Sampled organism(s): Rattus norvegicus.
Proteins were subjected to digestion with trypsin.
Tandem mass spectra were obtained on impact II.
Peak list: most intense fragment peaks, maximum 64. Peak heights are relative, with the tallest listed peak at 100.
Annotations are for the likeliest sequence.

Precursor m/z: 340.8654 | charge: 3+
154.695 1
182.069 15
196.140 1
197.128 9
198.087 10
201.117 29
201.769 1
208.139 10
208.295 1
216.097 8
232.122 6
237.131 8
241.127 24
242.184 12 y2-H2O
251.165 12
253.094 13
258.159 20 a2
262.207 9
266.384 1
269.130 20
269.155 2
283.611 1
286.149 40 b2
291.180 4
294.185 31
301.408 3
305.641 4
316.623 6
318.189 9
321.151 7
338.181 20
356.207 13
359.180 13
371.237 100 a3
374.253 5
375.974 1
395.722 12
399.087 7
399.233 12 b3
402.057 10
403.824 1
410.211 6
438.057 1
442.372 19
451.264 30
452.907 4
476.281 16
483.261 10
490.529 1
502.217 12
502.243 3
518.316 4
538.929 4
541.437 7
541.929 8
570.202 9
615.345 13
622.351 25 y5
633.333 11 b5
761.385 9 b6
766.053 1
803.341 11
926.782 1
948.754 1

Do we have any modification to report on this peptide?
No, none to report.

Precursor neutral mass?
First m/z − 1.00728, then × 3: 1019.574 Da.

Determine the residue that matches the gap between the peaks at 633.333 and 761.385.
Subtraction gives 128.052, which matches the residue mass of glutamine (Q) (128.059).

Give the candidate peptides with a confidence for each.
RELFSQIK, probability 90%

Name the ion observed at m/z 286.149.
Ion: b2. m/z: 286.149. Corresponds to the first 2 residues (RE), charge 1+.

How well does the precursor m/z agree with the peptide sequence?
The deviation from the calculated m/z of 340.8661 is -2.0 ppm.

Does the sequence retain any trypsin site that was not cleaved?
Yes, 1; the enzyme did not cut after R1.